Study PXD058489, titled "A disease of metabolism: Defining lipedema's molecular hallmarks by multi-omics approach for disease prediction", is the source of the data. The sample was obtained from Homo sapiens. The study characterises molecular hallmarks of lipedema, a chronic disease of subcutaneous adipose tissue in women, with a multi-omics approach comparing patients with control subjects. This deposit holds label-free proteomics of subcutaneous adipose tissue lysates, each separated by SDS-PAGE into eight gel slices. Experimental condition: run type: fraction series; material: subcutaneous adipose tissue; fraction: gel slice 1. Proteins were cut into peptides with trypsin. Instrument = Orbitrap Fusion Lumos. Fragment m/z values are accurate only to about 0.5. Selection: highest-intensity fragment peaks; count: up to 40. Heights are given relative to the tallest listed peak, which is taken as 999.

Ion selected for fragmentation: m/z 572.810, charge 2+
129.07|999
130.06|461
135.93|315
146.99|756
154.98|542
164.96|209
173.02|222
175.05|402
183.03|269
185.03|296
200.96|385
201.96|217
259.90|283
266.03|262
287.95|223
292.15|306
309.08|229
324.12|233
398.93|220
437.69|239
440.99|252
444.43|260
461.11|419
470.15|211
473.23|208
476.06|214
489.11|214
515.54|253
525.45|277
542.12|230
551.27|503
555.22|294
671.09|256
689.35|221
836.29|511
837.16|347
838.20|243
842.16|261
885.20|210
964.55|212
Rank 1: (carb)-HKFLDSNIK (65%) / HK(carb)FLDSNIK (20%) / another sequence or form (15%)
The doubt is over which residue is modified.
Protein match: Apolipoprotein B-100 (APOB, P04114)
Position in protein: 1428-1436
Observed mass: 1143.605 Da
Fragment matches (top candidate): y1-H2O = 129.07 | y1 = 146.99 | y2 = 259.90 | b2-NH3 = 292.15 | b2 = 309.08 | y4 = 461.11 | b4-H2O = 551.27 | y6 = 689.35 | y7 = 836.29 | y7+i = 837.16 | b7 = 885.20 | y8 = 964.55